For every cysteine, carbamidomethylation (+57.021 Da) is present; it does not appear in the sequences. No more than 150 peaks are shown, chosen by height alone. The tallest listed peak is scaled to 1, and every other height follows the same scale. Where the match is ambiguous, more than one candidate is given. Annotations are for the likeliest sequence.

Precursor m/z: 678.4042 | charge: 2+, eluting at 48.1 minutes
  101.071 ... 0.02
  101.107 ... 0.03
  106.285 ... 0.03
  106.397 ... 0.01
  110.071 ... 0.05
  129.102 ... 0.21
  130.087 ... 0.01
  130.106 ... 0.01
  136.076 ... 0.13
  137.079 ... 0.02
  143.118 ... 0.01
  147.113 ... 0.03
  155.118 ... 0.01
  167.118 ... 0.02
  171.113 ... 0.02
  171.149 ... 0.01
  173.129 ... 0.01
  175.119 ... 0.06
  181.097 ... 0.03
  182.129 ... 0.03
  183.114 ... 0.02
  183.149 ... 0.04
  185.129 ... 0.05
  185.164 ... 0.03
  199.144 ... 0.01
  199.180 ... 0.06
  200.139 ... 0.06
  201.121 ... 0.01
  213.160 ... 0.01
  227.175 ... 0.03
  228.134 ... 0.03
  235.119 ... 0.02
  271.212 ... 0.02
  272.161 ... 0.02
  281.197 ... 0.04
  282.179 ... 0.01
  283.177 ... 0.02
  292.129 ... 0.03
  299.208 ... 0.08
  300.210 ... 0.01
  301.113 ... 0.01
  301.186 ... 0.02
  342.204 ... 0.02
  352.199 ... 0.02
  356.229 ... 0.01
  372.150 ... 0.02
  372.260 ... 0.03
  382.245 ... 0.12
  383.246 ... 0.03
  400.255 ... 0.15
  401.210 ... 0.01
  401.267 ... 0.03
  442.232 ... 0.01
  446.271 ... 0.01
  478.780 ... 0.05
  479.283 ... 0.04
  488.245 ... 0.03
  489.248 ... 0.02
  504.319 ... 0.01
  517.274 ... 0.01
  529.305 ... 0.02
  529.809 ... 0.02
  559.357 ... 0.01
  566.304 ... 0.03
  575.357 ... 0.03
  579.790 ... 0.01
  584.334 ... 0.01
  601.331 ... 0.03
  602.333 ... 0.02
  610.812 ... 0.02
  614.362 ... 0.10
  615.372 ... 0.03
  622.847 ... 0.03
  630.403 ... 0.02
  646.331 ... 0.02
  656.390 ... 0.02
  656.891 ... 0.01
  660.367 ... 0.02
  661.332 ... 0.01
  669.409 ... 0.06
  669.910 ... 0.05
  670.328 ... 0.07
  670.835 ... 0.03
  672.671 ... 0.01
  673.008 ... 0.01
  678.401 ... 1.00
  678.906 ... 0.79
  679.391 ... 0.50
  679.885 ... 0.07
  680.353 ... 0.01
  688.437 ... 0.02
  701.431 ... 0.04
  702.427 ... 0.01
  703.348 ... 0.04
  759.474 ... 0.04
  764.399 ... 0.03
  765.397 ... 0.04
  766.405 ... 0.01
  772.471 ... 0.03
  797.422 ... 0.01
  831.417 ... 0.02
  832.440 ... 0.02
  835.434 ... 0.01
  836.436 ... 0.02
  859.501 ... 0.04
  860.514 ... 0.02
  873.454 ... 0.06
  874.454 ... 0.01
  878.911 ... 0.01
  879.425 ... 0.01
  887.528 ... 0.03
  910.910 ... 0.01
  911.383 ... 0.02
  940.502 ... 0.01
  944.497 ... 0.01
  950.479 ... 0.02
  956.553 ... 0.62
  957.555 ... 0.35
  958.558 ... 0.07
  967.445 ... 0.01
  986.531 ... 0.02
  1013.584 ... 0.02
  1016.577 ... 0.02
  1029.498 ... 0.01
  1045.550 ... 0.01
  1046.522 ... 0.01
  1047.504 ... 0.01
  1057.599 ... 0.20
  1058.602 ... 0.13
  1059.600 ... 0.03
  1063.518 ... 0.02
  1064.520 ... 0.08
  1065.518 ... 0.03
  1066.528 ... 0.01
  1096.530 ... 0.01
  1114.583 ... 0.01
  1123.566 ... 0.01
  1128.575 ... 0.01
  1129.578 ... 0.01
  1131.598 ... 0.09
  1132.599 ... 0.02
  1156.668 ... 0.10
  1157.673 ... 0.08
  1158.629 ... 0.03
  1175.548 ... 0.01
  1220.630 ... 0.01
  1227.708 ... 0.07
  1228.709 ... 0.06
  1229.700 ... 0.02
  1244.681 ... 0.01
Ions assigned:
- y1, 175.119
- y4, 446.271
- y5, 559.357
- y7, 701.431
- y8, 772.471
- y9, 859.501
- y10, 956.553
- y10^2, 478.780
- y11, 1057.599
- y11^2, 529.305
- y12, 1156.668
- y13, 1227.708
- y13^2, 614.362
- b2, 200.139
- b3, 299.208
- b4, 400.255
- b2-18, 182.129
- b2-17, 183.114
- b3-18, 281.197
- b3-17, 282.179
- b4-18, 382.245
- a1, 101.107
- a3, 271.212
- a4, 372.260
- p^2, 678.401
- AV-28 internal, 143.118
- AV internal, 171.113
- VT-28 internal, 173.129
- AI internal, 185.129
- VT internal, 201.121
- AVT internal, 272.161
- b3 iso1, 300.210
- b4-18 iso1, 383.246
- y10^2 iso1, 479.283
- y11^2 iso1, 529.809
- p^2 iso1, 678.906
- y10 iso1, 957.555
- y10 iso2, 958.558
- y11 iso1, 1058.602
- y11 iso2, 1059.600
- y12 iso1, 1157.673
- y13 iso1, 1228.709
Candidates:
1. KAVTPSAAAITAVR (confidence 0.99)
Modified residues: none
Molecular formula: C59H106N18O18
Cleavages seen: 10 of 13
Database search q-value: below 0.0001
Probably co-isolated: ILDEQAIAGATKK (2+, m/z 679.39): y1 147.113, b2 227.175, b3 342.204, y7 688.437, y8 759.474, y9 887.528, y10 1016.577, y11 1131.598, y12 1244.681

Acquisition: Protease: trypsin. Measured on Orbitrap Exploris 480 (HCD).